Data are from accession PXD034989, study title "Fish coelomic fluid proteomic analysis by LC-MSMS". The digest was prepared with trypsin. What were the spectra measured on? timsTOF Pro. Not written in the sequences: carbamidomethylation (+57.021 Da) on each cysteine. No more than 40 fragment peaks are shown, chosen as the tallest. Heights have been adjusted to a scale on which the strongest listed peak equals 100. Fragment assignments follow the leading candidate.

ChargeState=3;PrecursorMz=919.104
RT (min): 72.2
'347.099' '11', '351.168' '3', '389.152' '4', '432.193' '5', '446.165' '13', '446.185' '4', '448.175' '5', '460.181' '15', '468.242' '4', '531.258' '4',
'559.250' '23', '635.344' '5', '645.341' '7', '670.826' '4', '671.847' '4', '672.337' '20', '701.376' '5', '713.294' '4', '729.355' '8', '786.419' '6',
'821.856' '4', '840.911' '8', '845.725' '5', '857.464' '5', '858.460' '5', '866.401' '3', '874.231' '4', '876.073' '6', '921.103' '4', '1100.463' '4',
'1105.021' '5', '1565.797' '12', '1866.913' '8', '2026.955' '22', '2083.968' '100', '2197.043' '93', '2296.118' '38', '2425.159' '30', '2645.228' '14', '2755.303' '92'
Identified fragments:
ion	m/z
y18	2083.968
y19	2197.043
prec	2755.303
y20	2296.118
y21	2425.159
b5	559.250
y17	2026.955
b6	672.337
b4	460.181
GCEV internal	446.165
y13	1565.797
GCE internal	347.099
y16	1866.913
y14^2	840.911
b7	729.355
y6	786.419
y7 isotope	858.460
y7	857.464
a5	531.258
Ranked matches: {"IGCEVIGCSVDSHFSHLAWINTPR": "90%"}
Elemental formula: C120H183N35O36S2; Theoretical neutral mass: 2754.3006 Da; Share of listed intensity explained: 83%; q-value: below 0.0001; Precursor neutral mass: 2754.290 Da